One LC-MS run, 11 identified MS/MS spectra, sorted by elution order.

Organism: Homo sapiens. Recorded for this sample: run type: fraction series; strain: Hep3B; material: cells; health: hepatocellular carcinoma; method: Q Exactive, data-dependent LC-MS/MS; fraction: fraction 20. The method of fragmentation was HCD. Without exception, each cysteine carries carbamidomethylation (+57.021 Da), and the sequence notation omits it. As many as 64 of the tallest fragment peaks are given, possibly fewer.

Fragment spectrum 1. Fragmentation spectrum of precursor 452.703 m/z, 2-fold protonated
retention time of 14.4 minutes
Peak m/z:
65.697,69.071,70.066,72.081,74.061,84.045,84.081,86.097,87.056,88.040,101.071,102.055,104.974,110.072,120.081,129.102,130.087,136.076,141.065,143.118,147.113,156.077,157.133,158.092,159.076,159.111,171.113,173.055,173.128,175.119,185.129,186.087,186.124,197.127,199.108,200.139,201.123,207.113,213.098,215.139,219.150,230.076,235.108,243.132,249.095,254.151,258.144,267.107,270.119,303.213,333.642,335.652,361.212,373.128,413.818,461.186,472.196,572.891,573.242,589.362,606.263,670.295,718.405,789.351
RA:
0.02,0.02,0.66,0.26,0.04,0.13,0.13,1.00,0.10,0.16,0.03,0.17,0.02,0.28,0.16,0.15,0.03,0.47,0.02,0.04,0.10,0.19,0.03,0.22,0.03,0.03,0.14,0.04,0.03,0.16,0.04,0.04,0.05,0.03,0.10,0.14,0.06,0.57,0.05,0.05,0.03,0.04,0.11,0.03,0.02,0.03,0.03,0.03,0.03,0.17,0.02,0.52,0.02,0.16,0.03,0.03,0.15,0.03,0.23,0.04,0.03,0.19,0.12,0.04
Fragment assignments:
mz,ion
70.066,P immonium
207.113,a2
335.652,y6(2+)
136.076,Y immonium
110.072,H immonium
72.081,V immonium
573.242,y5
156.077,y1
670.295,y6
373.128,y3
472.196,y4
171.113,int(PT-CO)
235.108,b2
199.108,int(PT)
201.123,int(TV)
213.098,y2
74.061,T immonium
173.128,int(TV-CO)
Best match: AYPTVCGH
Confidence: 99%
Close rivals: none in contention
Calculated mass: 903.3909 Da
Share of listed intensity explained: 52%
Bond coverage: 6 of 7
Order taken from the database: A1-Y2

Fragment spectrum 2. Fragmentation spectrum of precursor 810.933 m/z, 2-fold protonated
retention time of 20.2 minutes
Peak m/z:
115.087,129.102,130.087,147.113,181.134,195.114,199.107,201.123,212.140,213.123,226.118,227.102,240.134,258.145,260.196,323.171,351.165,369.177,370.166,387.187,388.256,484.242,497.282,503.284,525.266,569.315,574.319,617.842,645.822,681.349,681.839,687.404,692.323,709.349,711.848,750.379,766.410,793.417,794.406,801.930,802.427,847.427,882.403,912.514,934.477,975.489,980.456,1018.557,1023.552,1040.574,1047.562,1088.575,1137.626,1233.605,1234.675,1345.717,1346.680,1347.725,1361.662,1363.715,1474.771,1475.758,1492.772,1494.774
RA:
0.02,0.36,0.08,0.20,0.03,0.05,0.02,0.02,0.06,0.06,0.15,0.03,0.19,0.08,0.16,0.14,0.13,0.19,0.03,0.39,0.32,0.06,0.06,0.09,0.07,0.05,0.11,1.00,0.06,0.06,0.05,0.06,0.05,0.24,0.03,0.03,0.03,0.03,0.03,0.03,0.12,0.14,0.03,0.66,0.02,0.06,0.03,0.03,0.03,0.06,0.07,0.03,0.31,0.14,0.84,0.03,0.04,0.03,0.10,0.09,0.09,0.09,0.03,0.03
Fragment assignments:
mz,ion
617.842,y12(2+)
1234.675,y12
912.514,y9
387.187,b3
129.102,y1-H2O
388.256,y4
1137.626,y11
709.349,b6
147.113,y1
369.177,b3-H2O
240.134,b2-H2O
260.196,y2
226.118,int(PQ)
1233.605,b11
323.171,int(PPQ)
802.427,precursor-NH3(2+)
574.319,y6
1361.662,b13
1363.715,y13
1475.758,y14-NH3
1474.771,b14
503.284,y5
130.087,y1-NH3
258.145,b2
1047.562,b9
525.266,int(PQLAN[Deamidated])
1040.574,y10
681.349,b13(2+)
645.822,b12(2+)
484.242,b4
687.404,y7
569.315,y11(2+)
692.323,b6-NH3
195.114,int(PP)
1346.680,y13-NH3
1345.717,y13-H2O
1492.772,y14
1023.552,y10-NH3
801.930,precursor-H2O(2+)
370.166,b3-NH3
227.102,int(EP)
199.107,int(EP-CO)
934.477,b8
Best match: KEEPPQPQLAN[Deamidated]GALK
Confidence: 99%
Close rivals: none in contention
Calculated mass: 1619.8519 Da
Share of listed intensity explained: 88%
Bond coverage: 13 of 14
Order taken from the database: P7-Q8

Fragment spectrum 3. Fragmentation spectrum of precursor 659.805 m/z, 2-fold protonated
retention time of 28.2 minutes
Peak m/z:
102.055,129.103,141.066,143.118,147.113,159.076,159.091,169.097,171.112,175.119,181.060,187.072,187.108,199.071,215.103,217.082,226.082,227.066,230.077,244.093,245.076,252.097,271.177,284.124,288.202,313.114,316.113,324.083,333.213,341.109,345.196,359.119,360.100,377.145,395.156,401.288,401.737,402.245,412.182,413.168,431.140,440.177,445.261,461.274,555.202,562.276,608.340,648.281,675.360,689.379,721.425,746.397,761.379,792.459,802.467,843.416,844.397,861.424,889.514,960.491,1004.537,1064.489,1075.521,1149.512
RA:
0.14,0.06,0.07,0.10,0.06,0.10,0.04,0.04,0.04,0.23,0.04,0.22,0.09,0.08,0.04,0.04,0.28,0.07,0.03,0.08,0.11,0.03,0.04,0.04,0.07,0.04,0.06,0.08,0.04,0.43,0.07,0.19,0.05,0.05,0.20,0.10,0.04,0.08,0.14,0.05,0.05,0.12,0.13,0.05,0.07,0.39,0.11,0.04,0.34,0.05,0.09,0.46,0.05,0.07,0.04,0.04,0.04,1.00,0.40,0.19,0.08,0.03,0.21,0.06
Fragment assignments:
mz,ion
861.424,y7
746.397,y6
341.109,b3-H2O
562.276,y4
675.360,y5
226.082,b2-H2O
175.119,y1
1075.521,y9
359.119,b3
960.491,y8
102.055,a1
440.177,b4-H2O
187.108,int(DV-CO)
402.245,y3
244.093,b2
555.202,b5-H2O
227.066,b2-NH3
288.202,y2
843.416,y7-H2O
271.177,y2-NH3
215.103,int(DV)
844.397,y7-NH3
230.077,int(ND)
Best match: ENDVDALCNLR
Confidence: 99%
Close rivals: none in contention
Calculated mass: 1317.5983 Da
Share of listed intensity explained: 59%
Bond coverage: 9 of 10
Order taken from the database: E1-N2
Probably mixed in: ADEDPALFQSVK [z=2] - y1 147.113, b2 187.072, b3 316.113, y3 333.213, b4 431.140, y4 461.274, y5 608.340, y6 721.425, y7 792.459, y8 889.514, y9 1004.537

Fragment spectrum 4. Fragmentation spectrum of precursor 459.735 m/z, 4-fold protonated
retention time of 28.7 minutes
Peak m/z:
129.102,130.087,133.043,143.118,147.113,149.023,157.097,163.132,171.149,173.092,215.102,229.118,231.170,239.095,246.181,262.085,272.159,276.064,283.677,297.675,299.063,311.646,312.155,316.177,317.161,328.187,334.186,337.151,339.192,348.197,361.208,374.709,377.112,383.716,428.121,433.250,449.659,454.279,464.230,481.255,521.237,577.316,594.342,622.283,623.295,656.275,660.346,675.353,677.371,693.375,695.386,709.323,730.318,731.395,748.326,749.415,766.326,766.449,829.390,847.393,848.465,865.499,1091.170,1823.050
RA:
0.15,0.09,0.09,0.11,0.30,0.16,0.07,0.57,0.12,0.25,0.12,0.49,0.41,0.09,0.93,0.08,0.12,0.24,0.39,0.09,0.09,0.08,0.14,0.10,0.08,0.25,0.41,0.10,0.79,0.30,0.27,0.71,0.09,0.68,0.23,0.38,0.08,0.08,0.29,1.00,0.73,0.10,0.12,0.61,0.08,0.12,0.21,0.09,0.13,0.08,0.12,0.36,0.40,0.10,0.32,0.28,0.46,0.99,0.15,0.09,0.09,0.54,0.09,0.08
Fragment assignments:
mz,ion
246.181,y2
521.237,y4
622.283,y5
766.326,y7
709.323,y6
748.326,y7-H2O
147.113,y1
361.208,y3
129.102,y1-H2O
272.159,int(TAV)
377.112,int(TCD)
133.043,C(cam) immonium
847.393,y8-H2O
130.087,y1-NH3
311.646,y5(2+)
Best match: [Acetyl]-M[Oxidation]LHFLTAVVGSTCDVK
Confidence: 90%
Close rivals: none in contention
Calculated mass: 1834.8957 Da
Share of listed intensity explained: 27%
Bond coverage: 7 of 15
Order taken from the database: M1-V9

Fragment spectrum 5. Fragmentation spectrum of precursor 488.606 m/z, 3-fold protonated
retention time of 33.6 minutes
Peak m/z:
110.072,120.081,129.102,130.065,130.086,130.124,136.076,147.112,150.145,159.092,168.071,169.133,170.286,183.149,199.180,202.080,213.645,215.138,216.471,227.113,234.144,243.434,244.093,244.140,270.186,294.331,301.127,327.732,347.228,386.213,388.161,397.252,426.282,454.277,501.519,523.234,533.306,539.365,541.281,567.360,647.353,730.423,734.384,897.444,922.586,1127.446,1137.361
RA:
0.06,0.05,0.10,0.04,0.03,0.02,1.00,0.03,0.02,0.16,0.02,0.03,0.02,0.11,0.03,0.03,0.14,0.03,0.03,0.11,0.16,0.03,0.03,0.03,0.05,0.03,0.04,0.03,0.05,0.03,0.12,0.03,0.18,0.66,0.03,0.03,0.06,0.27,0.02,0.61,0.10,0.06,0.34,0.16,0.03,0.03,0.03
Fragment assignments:
mz,ion
136.076,Y immonium
454.277,b4
567.360,b5
734.384,y6
539.365,a5
426.282,a4
234.144,y2
897.444,y7
159.092,W immonium
388.161,int(SNW)
227.113,b2-NH3
129.102,y1-H2O
647.353,y5
730.423,b6
533.306,y4
347.228,y3
301.127,int(NW)
147.112,y1
130.086,y1-NH3
202.080,int(SN)
244.140,b2
Best match: SRPILYSNWLSK
Confidence: 99%
Close rivals: none in contention
Calculated mass: 1462.7932 Da
Share of listed intensity explained: 81%
Bond coverage: 9 of 11
Order taken from the database: S1-R2, P3-I4

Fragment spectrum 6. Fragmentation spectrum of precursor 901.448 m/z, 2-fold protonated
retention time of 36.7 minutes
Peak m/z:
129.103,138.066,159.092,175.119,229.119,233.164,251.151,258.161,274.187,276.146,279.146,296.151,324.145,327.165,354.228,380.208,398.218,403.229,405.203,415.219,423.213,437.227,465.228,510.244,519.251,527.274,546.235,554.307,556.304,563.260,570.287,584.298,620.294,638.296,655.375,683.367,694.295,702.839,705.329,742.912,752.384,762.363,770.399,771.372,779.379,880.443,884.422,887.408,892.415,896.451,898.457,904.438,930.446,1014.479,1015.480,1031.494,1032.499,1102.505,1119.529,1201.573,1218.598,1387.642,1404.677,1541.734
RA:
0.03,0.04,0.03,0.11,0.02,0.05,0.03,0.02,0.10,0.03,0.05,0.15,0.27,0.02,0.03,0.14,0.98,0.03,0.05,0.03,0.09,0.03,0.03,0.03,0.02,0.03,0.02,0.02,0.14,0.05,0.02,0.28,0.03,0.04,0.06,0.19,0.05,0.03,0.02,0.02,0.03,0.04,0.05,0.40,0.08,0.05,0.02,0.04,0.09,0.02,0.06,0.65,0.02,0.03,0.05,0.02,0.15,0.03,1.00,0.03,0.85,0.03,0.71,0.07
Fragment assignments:
mz,ion
1119.529,y9
398.218,b3
1218.598,y10
1404.677,y11
904.438,y7
771.372,y12(2+)
584.298,b4
324.145,int(HW)
683.367,b5
296.151,int(HW-CO)
1032.499,y8
556.304,a4
380.208,b3-H2O
175.119,y1
274.187,y2
423.213,int(HWV)
1541.734,y12
655.375,a5
898.457,b7
880.443,b7-H2O
233.164,a2
770.399,b6
563.260,y4
694.295,y5
887.408,y7-NH3
762.363,y12-H2O(2+)
159.092,W immonium
752.384,b6-H2O
251.151,int(IH)
1102.505,y9-NH3
403.229,y3
1201.573,y10-NH3
1014.479,y8-H2O
437.227,int(IHW)
702.839,y11(2+)
510.244,int(HWVS)
1387.642,y11-NH3
546.235,y4-NH3
229.119,int(EV)
Best match: FIHWVSQPLMCEVR
Confidence: 99%
Close rivals: none in contention
Calculated mass: 1800.8804 Da
Share of listed intensity explained: 89%
Bond coverage: 11 of 13
Order taken from the database: F1-I2, P8-L9

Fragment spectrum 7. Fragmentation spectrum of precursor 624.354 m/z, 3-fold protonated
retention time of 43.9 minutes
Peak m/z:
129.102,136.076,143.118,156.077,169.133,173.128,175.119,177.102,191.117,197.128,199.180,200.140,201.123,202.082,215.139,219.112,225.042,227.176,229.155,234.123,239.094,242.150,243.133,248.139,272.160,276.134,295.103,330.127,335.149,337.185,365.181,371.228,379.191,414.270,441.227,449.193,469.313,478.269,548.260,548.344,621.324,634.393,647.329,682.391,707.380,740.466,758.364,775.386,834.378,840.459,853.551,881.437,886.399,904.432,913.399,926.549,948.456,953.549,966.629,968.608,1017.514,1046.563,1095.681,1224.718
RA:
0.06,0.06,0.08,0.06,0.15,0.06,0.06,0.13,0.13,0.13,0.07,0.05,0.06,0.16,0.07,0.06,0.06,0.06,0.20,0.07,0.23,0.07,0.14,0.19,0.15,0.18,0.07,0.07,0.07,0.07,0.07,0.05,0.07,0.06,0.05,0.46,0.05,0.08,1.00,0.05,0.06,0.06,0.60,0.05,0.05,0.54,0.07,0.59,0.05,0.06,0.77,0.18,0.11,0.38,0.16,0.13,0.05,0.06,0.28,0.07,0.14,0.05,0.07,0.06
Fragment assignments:
mz,ion
548.260,y4
853.551,b8
647.329,y5
775.386,y6
740.466,b7
449.193,y3
904.432,y7
966.629,b9
272.160,int(LTG)
1017.514,y8
243.133,int(LE)
197.128,int(LT-H2O)
242.150,int(QI)
215.139,int(LT)
758.364,y6-NH3
199.180,int(IL-CO)
335.149,y2
1095.681,b10
175.119,y1
227.176,int(IL)
371.228,int(VLTG)
548.344,b10(2+)
469.313,b4
Best match: KQIVLTGILEQVVNCR at M+1
Confidence: 90%
Close rivals: none in contention
Calculated mass: 1869.0506 Da
Share of listed intensity explained: 61%
Bond coverage: 10 of 15
Order taken from the database: K1-V4, L5-G7

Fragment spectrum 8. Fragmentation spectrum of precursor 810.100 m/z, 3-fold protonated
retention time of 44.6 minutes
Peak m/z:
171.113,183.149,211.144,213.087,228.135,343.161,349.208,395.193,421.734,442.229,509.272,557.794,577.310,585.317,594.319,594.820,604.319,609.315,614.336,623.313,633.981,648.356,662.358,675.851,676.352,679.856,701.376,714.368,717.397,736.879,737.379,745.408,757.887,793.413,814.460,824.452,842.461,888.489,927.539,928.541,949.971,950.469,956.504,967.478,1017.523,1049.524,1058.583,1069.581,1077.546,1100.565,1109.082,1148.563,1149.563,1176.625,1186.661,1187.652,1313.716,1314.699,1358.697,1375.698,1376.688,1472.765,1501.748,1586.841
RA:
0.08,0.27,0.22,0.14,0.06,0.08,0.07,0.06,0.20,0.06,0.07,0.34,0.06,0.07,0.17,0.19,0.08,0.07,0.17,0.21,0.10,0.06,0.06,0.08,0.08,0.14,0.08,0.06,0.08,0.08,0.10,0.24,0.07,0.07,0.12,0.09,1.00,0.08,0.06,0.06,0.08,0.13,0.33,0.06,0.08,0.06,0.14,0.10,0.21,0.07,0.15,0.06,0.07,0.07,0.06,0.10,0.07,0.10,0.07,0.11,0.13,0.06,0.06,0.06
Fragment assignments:
mz,ion
842.461,y8
956.504,y9
183.149,a2
745.408,y7
211.144,b2
421.734,y8(2+)
614.336,b10(2+)
1109.082,y19(2+)
679.856,b11(2+)
814.460,b7
1069.581,y10
824.452,y8-H2O
604.319,int(PIQQH)
701.376,int(PPIQQH)
349.208,y3
1100.565,y19-NH3(2+)
1358.697,b11
793.413,b13(2+)
228.135,int(LN)
648.356,y6
928.541,b8 13C
395.193,int(PPAE)
927.539,b8
Best match: LPPIQQHIWNMLNPPAEVTTK at M+1
Confidence: 90%
Close rivals: none in contention
Calculated mass: 2426.2780 Da
Share of listed intensity explained: 48%
Bond coverage: 10 of 20
Order taken from the database: L1-P2, P3-H7, W9-N10, A16-V18, T19-K21

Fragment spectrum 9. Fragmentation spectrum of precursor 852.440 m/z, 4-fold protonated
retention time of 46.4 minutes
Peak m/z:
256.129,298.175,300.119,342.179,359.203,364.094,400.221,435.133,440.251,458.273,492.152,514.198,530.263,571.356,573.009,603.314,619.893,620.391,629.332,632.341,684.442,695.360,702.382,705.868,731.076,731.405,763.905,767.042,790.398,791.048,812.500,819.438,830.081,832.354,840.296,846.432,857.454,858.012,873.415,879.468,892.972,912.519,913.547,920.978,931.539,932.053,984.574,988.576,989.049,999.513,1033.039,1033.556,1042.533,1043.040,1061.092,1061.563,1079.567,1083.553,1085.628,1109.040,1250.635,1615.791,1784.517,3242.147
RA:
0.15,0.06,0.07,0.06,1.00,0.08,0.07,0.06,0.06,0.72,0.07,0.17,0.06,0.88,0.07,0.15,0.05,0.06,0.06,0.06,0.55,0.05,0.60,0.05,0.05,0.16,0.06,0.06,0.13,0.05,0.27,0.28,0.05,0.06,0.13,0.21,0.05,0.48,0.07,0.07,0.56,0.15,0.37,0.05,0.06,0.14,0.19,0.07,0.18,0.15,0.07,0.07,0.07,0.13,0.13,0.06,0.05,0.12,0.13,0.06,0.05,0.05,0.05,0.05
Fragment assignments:
mz,ion
359.203,y3
571.356,y5
458.273,y4
684.442,y6
913.547,y8
812.500,y7
984.574,y9
1085.628,y10
300.119,int(PDS)
342.179,y3-NH3
1615.791,b14
1250.635,y22-NH3(2+)
Best match: [Carbamyl]-MITAAYVPLPTYHNLFPDSM[Oxidation]TATQLLVPSR
Confidence: 90%
Close rivals: none in contention
Calculated mass: 3405.7101 Da
Share of listed intensity explained: 42%
Bond coverage: 9 of 29
Order taken from the database: M1-N14, L15-M20, P28-R30

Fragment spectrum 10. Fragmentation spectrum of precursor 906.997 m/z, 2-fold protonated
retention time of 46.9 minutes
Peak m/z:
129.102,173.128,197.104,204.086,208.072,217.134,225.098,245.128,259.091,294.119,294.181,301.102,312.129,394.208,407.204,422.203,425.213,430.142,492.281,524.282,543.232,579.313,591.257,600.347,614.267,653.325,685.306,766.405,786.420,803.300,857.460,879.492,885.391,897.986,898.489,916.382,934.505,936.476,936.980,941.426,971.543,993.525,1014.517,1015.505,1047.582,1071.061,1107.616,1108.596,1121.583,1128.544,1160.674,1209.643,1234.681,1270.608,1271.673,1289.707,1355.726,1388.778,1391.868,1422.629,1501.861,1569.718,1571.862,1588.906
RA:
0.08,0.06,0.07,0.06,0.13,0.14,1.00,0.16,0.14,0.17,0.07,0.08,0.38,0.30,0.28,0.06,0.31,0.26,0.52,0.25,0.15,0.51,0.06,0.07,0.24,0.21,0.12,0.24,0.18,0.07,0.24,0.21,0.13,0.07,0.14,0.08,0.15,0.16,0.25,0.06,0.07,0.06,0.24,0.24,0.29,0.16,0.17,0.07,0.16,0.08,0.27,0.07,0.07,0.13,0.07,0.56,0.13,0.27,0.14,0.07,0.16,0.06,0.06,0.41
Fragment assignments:
mz,ion
225.098,b2
1289.707,y11
492.281,y4
579.313,y5
1588.906,y14
312.129,b3
425.213,b4
1047.582,y9
407.204,b4-H2O
1388.778,y12
1160.674,y10
524.282,b5
766.405,b7
653.325,b6
879.492,b8
294.119,b3-H2O
1501.861,y13
934.505,y8
898.489,precursor-NH3(2+)
129.102,y1-H2O
294.181,y2
897.986,precursor-H2O(2+)
197.104,a2
1234.681,b11
1571.862,y14-NH3
Best match: SHSLVELLNQISPTFK
Confidence: 99%
Close rivals: none in contention
Calculated mass: 1811.9781 Da
Share of listed intensity explained: 57%
Bond coverage: 10 of 15
Order taken from the database: S1-H2, N9-I11, P13-T14, F15-K16

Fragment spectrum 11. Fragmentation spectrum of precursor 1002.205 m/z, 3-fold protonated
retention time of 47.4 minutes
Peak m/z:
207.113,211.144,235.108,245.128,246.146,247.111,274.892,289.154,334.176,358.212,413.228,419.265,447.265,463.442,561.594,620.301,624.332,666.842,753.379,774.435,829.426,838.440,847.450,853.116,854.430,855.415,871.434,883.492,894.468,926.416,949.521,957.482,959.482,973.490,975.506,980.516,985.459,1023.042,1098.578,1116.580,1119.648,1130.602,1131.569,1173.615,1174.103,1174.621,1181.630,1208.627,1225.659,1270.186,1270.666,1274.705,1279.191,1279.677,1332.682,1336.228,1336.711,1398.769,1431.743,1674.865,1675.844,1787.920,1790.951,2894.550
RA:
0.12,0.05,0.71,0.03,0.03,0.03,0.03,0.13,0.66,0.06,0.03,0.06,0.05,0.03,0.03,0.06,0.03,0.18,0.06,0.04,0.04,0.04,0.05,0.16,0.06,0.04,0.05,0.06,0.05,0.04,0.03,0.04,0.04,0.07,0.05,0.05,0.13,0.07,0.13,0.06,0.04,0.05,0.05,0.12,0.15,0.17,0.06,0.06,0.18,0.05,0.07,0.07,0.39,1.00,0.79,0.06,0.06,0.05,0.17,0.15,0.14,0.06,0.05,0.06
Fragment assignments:
mz,ion
1332.682,y11
235.108,b2
334.176,b3
1279.191,y23(2+)
666.842,y11(2+)
1431.743,y12
1174.103,y21(2+)
1674.865,y14
1098.578,y9
207.113,a2
1270.666,y23-NH3(2+)
1023.042,y18(2+)
419.265,a4
1787.920,y15
1130.602,y20(2+)
447.265,b4
211.144,int(IP)
894.468,y15(2+)
1270.186,y23-H2O(2+)
829.426,y14-NH3(2+)
Best match: YAVIPLSTNSGLIGWVPHCDTLHALIR at M+1
Confidence: 90%
Close rivals: none in contention
Calculated mass: 3002.5800 Da
Share of listed intensity explained: 52%
Bond coverage: 11 of 26
Order taken from the database: Y1-A2, P5-L6, T8-N9, S10-L12, G14-W15, P17-H18, C19-R27